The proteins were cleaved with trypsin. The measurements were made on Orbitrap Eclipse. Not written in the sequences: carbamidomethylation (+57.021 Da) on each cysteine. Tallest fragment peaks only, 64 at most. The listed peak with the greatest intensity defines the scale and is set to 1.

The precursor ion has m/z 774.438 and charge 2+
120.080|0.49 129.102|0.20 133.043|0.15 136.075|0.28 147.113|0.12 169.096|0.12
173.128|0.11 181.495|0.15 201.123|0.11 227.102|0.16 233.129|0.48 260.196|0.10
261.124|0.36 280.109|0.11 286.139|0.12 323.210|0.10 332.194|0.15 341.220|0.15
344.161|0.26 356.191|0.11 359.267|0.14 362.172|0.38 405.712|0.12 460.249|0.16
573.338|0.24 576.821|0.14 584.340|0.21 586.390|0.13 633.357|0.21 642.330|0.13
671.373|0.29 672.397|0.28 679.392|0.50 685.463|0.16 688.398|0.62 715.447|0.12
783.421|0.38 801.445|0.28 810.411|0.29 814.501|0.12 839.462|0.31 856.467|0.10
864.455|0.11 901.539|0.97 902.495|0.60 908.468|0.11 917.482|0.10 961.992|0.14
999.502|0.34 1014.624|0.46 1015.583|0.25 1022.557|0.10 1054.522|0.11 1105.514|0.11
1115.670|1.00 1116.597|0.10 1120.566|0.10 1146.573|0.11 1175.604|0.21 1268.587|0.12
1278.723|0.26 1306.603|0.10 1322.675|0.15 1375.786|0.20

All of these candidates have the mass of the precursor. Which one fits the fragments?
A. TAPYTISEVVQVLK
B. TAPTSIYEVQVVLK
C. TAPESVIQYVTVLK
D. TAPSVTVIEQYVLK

TAPYTISEVVQVLK, listed as A. Tally of matched b and y ions: 12 for A, 9 for B, 6 for C and 6 for D.

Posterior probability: 99%
Marked peaks:
129.102  y1-H2O
136.075  Imm-Y
147.113  y1
260.196  y2
341.220  internal QVL
344.161  internal PYT-H2O
359.267  y3
362.172  internal PYT
586.390  y5
679.392  y12-H2O++
685.463  y6
688.398  y12++
814.501  y7
901.539  y8
1014.624  y9
1115.670  y10
1278.723  y11
1375.786  y12